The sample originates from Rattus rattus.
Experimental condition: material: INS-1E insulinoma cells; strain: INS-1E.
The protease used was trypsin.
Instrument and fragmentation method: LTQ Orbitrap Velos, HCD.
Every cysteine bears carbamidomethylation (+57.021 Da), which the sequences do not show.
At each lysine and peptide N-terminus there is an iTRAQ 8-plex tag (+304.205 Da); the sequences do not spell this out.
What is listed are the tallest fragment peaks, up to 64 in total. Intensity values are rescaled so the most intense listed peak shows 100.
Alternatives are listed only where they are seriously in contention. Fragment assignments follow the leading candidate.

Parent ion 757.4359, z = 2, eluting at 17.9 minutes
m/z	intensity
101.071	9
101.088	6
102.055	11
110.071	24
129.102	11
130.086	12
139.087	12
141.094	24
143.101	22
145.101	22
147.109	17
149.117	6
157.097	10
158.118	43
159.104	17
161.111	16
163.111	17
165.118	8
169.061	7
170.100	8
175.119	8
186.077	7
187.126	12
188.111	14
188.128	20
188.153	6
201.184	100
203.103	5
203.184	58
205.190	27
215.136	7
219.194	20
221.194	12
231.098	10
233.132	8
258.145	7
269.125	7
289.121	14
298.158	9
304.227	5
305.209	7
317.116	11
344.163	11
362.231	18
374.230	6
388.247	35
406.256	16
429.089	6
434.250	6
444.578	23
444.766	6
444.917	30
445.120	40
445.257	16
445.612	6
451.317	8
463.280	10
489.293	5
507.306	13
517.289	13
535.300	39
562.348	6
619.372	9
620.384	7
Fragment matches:
451.32  y1
406.26  b1
535.30  b2
562.35  y2-NH3
517.29  b2-H2O
507.31  a2
620.38  a3
101.07  imm Q
102.06  imm E
305.21  intact tag
Top hit: TEIEGTQK
Conf.: 90%
Also possible: n/a
Modifications: only the fixed ones
Monoisotopic mass: 1512.8609 Da
Cleavages seen: 3 of 7
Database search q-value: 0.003
Order not fixed by the main ion series: I3-Q7